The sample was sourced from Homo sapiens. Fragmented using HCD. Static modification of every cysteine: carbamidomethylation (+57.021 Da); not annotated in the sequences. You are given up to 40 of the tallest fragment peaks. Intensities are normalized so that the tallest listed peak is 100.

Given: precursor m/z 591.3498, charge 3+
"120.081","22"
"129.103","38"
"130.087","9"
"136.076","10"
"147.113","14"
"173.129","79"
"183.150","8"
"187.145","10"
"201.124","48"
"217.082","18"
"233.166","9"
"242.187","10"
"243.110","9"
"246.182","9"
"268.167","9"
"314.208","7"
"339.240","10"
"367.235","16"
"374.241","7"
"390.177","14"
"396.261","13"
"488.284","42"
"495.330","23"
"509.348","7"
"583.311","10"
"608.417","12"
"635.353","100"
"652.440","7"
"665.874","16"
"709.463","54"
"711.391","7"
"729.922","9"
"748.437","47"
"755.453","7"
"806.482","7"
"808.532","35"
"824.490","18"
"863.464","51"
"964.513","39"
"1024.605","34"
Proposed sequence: SLLKPLGVTDLFNQVK
Assignment confidence: 0.99
Lower-ranked matches: -
Modified residues: none; Calculated monoisotopic mass: 1771.0244 Da; Explained intensity: 87%; Bond coverage: 13 of 15; Measured neutral mass: 1771.028 Da; Residues whose order the peaks leave open: S1-L2, P5-L6
Peak assignments: 120.08 = immonium F, 129.10 = y1-H2O, 130.09 = y1-NH3, 147.11 = y1, 173.13 = a2, 201.12 = b2, 217.08 = TD internal, 242.19 = LK internal, 243.11 = NQ internal, 246.18 = y2, 268.17 = PLG internal, 314.21 = b3, 339.24 = LKP internal, 367.24 = PLGV internal, 374.24 = y3, 390.18 = FNQ internal, 396.26 = KPLG internal, 488.28 = y4, 583.31 = PLGVTD internal, 635.35 = y5, 652.44 = b6, 665.87 = y12^2+, 709.46 = b7, 729.92 = y13^2+, 748.44 = y6, 808.53 = b8, 863.46 = y7, 964.51 = y8, 1024.61 = b10